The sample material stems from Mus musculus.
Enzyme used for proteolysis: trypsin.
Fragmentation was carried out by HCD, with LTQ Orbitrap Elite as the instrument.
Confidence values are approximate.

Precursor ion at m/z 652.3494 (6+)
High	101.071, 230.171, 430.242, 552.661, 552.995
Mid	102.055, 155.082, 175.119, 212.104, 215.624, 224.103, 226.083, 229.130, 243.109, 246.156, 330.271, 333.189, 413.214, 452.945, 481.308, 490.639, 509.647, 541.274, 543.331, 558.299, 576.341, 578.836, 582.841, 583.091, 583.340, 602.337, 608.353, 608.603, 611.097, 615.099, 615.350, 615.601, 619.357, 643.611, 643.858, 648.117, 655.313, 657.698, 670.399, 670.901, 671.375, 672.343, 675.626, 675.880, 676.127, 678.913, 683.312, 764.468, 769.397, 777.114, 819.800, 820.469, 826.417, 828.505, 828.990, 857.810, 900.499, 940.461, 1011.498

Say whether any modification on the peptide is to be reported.
Yes, this peptide carries a TMT 6/10/11-plex tag on the N-terminus and a TMT 6/10/11-plex tag on K18.

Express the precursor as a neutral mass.
3908.053 Da [(m/z − 1.00728) × 6].

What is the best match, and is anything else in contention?
(+229.16)-RGPARPRPAPAIGEAEDK(+229.16)ENQQAANGPNQPSAR (confidence 0.99)

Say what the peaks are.
m/z 101.07: imm Q
m/z 102.06: imm E
m/z 155.08: int GP
m/z 175.12: y1+
m/z 212.10: int PN
m/z 215.62: y4++
m/z 229.13: y2-NH3+
m/z 230.17: whole tag
m/z 243.11: int NQ
m/z 246.16: y2+
m/z 333.19: y3+
m/z 413.21: y4-NH3+
m/z 430.24: y4+
m/z 452.95: b11+++
m/z 490.64: b12+++
m/z 509.65: b13+++
m/z 541.27: y5-NH3+
m/z 552.66: b14+++
m/z 553.00: b14+++ M+1
m/z 558.30: y5+
m/z 576.34: b15+++
m/z 602.34: int EDK(+229.16)
m/z 619.36: b16+++
m/z 655.31: y6-NH3+
m/z 657.70: b17+++
m/z 670.40: b11-NH3++
m/z 670.90: b11-NH3++ M+1
m/z 672.34: y6+
m/z 678.91: b11++
m/z 769.40: y7+
m/z 819.80: b19+++
m/z 826.42: y8+
m/z 857.81: b20+++
m/z 900.50: b21+++
m/z 940.46: y9+
m/z 1011.50: y10+

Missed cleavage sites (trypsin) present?
The peptide has 2, after R1 and K18.

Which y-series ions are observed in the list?
y1, y2, y3, y4, y5, y6, y7, y8, y9 and y10.

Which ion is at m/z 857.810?
Ion: b20+++. m/z: 857.810. Corresponds to the first 20 residues (RGPARPRPAPAIGEAEDKEN), charge 3+.

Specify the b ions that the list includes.
b11, b12, b13, b14, b15, b16, b17, b19, b20 and b21.